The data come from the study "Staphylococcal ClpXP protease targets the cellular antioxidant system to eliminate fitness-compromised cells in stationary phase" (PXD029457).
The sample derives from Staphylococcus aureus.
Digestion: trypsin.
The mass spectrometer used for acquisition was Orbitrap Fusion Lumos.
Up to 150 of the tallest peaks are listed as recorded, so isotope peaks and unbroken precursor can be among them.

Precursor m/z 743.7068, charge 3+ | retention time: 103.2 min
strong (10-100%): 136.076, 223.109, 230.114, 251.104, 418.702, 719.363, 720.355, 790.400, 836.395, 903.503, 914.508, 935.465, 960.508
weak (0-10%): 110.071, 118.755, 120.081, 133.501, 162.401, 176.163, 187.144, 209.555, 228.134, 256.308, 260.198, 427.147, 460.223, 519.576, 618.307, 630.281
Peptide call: SYINLSSNNYLGLATNEDLK
Match probability: 90%
Calculated mass: 2228.0961 Da
Error: +1.1 ppm
Share of listed intensity explained: 55%
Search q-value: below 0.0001
Organism: Staphylococcus aureus
Measured neutral mass: 2228.099 Da
Fragment assignments: 960.508 y9, 790.400 y7, 136.076 imm. Y, 223.109 a2, 719.363 y6, 251.104 b2, 228.134 internal IN, 460.223 b4-H2O, 618.307 y5, 260.198 y2